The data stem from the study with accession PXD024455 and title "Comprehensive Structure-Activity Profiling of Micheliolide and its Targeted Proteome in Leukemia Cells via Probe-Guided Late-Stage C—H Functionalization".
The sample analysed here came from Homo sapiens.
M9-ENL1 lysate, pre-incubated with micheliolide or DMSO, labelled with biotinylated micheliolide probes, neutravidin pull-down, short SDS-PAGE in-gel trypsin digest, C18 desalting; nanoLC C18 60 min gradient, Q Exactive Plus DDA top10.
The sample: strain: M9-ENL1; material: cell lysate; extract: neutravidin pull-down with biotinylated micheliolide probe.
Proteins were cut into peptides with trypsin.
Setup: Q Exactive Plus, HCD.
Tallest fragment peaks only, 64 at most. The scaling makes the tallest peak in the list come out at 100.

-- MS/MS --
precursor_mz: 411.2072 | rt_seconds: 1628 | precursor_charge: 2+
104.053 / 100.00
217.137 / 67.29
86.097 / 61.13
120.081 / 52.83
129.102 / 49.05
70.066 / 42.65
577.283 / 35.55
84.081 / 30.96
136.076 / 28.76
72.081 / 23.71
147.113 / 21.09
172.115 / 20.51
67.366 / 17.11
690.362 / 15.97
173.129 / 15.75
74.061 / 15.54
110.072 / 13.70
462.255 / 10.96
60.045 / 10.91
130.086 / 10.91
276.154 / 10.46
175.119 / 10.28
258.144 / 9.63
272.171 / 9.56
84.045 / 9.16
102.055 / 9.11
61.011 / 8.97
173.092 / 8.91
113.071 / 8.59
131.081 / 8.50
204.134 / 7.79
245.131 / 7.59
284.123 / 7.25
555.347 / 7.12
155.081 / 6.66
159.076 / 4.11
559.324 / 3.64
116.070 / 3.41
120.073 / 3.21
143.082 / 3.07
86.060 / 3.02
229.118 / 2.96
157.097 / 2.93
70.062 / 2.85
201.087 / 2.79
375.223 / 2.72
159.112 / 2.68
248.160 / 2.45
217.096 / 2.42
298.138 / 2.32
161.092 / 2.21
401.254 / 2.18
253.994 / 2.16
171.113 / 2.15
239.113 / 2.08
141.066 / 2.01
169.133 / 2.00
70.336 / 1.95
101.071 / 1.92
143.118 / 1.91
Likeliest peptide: MLDSVEK 99%
PTMs: none; Explained intensity: 58%; Order not fixed by the main ion series: none
Explained peaks:
| m/z | ion |
|---|---|
| 104.05 | immonium M |
| 217.14 | a2 |
| 86.10 | immonium L/I |
| 129.10 | y1-H2O |
| 577.28 | y5 |
| 84.08 | immonium K-NH3 |
| 72.08 | immonium V |
| 147.11 | y1 |
| 690.36 | y6 |
| 462.26 | y4 |
| 60.05 | immonium S |
| 130.09 | y1-NH3 |
| 276.15 | y2 |
| 258.14 | y2-H2O |
| 84.05 | immonium E-H2O |
| 102.06 | immonium E |
| 245.13 | b2 |
| 229.12 | internal LD |
| 375.22 | y3 |